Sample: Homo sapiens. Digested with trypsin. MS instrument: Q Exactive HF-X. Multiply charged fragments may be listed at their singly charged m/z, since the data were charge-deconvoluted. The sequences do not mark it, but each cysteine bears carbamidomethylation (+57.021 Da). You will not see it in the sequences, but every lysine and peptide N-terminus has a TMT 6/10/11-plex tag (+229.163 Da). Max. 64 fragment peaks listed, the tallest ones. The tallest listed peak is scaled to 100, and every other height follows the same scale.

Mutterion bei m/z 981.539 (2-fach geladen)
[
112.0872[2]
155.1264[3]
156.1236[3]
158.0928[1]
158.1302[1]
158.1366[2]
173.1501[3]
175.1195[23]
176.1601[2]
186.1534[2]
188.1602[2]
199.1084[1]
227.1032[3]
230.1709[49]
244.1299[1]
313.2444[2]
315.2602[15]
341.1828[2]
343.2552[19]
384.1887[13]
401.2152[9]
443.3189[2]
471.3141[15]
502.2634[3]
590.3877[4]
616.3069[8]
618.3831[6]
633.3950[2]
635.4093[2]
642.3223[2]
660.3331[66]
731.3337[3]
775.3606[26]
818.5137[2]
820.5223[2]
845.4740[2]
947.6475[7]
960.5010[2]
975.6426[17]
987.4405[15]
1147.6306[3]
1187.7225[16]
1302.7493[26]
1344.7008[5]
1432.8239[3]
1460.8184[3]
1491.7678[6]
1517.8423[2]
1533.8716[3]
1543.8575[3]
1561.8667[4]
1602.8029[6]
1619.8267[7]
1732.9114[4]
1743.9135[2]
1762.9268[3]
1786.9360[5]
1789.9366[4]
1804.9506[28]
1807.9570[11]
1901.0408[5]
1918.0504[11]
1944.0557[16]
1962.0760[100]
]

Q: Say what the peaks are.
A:
ion	m/z
y1 +R	175.1195
y3 +PE	401.2152
y4 +T	502.2634
y6 +GT	660.3331
y7 +D	775.3606
y9 +PD	987.4405
y10 +K	1344.7008
y11 +F	1491.7678
y12 +Q	1619.8267
b1 +I	343.2552
b2 +Q	471.3141
b3 +F	618.3831
b4 +K	975.6426
b6 +PD	1187.7225
b7 +D	1302.7493
b9 +GT	1460.8184
b10 +T	1561.8667
y1-NH3	158.0928
y3-NH3	384.1887
y6-H2O	642.3223
y12-NH3	1602.8029
b10-H2O	1543.8575
a1	315.2602
a2	443.3189
a3	590.3877
a4	947.6475
a9	1432.8239
a10	1533.8716
parent	1962.0760
internal-TP	199.1084
internal-PE	227.1032
internal-QFK	633.3950
imm. R-NH3	112.0872
tag ion	230.1709

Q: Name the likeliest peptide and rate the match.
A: IQFKPDDGTTPER 0.99

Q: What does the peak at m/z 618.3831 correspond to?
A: m/z 618.3831 corresponds to b3, i.e. the first 3 residues (IQF), charge 1+.

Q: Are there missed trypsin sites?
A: No missed sites.

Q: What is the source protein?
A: Far upstream element-binding protein 1 (FUBP1, Q96AE4), residues 309 to 321.

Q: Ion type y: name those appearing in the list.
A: y1, y3, y4, y6, y7, y9, y10, y11 and y12.